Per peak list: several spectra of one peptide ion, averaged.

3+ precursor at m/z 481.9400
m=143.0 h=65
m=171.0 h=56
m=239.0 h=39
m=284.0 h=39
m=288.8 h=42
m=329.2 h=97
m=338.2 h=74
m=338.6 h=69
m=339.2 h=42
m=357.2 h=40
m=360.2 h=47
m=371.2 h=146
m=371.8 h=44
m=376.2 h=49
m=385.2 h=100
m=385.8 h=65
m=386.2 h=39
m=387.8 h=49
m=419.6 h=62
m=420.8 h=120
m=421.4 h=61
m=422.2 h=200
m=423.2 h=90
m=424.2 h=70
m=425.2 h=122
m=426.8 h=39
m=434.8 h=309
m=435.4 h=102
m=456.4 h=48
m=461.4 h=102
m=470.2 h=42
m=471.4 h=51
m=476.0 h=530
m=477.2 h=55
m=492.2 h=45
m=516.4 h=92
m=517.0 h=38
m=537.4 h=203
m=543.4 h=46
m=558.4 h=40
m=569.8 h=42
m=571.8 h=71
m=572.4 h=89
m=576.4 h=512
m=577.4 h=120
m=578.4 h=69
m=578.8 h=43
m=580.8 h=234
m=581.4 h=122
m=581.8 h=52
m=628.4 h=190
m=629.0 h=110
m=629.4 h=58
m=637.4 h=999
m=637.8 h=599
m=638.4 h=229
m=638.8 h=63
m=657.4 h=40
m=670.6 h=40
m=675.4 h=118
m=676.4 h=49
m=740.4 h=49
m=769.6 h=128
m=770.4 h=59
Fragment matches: 360.2 is y4; 461.4 is y5 +T; 576.4 is y6 +D; 675.4 is y7 +V; 516.4 is y10++ +KEV; 580.8 is y11++ +E; 637.4 is y12++ +L; 670.6 is b6; 769.6 is b7 +V; 434.8 is b8++ +V; 558.4 is y6-H2O; 628.4 is y12-H2O++; 385.2 is b7++ or a4; 476.0 is p-H2O+++; 577.4 is y6 isotope; 676.4 is y7 isotope; 770.4 is b7 isotope
Likeliest peptide: GLLEKEVVDTAAAK (99%)
Cleavages seen: 8 of 13 | Order not shown by the fragments: G1-L2, K5-E6, A11-K14

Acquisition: The sample was prepared from Danio rerio. The technique used to fragment the peptides was CID. Fragment tolerance: 0.5 m/z.